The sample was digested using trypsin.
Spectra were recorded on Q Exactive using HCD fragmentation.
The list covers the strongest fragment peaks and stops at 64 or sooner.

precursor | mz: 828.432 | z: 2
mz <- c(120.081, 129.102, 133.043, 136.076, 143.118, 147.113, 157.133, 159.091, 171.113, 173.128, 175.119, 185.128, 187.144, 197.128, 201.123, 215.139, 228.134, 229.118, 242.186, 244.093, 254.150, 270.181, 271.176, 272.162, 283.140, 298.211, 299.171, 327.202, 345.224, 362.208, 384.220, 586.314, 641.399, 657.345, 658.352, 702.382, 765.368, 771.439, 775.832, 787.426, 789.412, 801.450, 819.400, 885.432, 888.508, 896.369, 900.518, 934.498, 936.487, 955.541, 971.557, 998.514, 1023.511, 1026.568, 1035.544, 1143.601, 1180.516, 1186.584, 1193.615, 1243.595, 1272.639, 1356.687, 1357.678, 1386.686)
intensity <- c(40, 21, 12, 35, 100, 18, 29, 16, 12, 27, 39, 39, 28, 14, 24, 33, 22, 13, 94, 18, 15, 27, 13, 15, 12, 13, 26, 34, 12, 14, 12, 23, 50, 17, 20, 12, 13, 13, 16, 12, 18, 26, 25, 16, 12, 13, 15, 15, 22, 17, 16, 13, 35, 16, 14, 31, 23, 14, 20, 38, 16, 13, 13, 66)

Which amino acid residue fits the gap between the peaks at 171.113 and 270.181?
Observed difference: 99.068. Matching residue: valine (V). Residue mass: 99.068.

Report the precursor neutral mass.
1654.849 Da, i.e. (m/z − 1.00728) × 2.

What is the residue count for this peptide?
15 residues.

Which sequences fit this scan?
(cam)-LVNEGDAVEVLDAVR (0.85)

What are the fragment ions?
143.118 a1, 242.186 a2, 1386.686 y13, 175.119 y1, 1143.601 y11, 270.181 b2, 801.450 y7, 244.093 int(GDA), 971.557 y9, 1272.639 y12, 900.518 y8, 171.113 b1, 384.220 b3, 345.224 y3

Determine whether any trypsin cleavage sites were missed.
Zero missed sites.